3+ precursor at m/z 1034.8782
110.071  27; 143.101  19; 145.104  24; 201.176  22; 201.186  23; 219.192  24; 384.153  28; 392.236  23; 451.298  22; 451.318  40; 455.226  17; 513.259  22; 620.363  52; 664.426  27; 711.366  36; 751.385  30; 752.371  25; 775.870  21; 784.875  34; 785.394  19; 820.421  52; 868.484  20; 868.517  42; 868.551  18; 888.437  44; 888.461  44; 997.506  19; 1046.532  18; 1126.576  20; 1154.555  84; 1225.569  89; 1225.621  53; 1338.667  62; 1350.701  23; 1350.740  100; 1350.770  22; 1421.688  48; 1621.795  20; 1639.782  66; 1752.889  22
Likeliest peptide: (itraq8)-SVEMHHEALTEALPGDNVGFNVK(itraq8)
Match probability: 99%
Monoisotopic mass: 3101.6065 Da
Mass error: +2.0 ppm
Explained intensity: 61%
Bond coverage: 12 of 22
Neutral mass: 3101.613 Da
Stretches of unproven order: S1-E3, A8-L9, T10-E11, P14-V18, G19-F20, N21-V22
Peak annotations: [(110.07, "imm(H)"), (384.15, "PGDN internal"), (451.32, "y1"), (513.26, "b6++"), (620.36, "b3"), (664.43, "y3"), (711.37, "b10-H2O++"), (751.39, "b4"), (775.87, "b11-H2O++"), (784.88, "b11++"), (820.42, "b12++"), (868.52, "y5"), (888.46, "b5"), (1154.56, "b7"), (1338.67, "b9"), (1350.74, "y10"), (1421.69, "b10-H2O"), (1621.80, "b12-H2O"), (1639.78, "b12"), (1752.89, "b13")]

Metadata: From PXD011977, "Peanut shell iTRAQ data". The sample was obtained from Arachis hypogaea. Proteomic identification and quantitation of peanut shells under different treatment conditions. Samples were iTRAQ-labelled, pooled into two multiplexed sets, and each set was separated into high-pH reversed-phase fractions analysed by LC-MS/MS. Sample details: run type: fraction series; material: shell; extract: high-pH reversed-phase peptide fraction; itraq channels: mixed treatment conditions. The sample was digested using trypsin. Instrument of acquisition: TripleTOF 5600.